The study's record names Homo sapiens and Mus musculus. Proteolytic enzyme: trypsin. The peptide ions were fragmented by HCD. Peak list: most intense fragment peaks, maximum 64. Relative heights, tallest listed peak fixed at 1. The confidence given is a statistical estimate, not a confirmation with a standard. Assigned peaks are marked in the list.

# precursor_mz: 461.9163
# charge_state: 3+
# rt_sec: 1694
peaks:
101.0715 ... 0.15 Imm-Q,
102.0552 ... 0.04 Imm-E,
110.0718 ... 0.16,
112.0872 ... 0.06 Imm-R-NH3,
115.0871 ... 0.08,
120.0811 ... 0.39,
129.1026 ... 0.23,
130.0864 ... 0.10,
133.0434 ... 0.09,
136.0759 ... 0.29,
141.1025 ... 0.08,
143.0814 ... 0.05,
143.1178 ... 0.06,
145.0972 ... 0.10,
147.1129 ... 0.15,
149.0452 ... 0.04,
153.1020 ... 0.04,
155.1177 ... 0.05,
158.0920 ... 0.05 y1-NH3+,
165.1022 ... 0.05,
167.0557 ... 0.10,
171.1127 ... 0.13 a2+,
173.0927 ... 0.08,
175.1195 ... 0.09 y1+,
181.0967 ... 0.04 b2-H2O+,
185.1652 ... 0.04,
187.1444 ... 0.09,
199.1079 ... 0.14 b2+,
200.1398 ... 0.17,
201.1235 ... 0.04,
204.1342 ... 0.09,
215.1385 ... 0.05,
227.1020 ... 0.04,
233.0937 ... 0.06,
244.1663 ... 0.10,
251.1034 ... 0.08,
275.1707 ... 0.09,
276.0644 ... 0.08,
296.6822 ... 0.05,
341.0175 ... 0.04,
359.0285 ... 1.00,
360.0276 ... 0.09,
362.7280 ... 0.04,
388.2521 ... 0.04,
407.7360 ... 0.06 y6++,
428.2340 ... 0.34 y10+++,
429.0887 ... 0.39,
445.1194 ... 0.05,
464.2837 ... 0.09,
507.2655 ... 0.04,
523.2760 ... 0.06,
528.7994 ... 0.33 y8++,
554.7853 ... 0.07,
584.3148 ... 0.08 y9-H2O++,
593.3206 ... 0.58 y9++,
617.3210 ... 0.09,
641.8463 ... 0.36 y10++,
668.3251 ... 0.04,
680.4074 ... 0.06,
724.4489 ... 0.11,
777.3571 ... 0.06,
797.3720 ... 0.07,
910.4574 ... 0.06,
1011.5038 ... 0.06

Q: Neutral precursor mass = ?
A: From (m/z − 1.00728) × 3 we get 1382.727 Da.

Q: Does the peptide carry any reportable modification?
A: No reportable modification.

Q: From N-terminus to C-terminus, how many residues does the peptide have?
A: 11 amino acid residues.

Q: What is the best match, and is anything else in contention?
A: TPEELLRQNQR (prob. 0.99)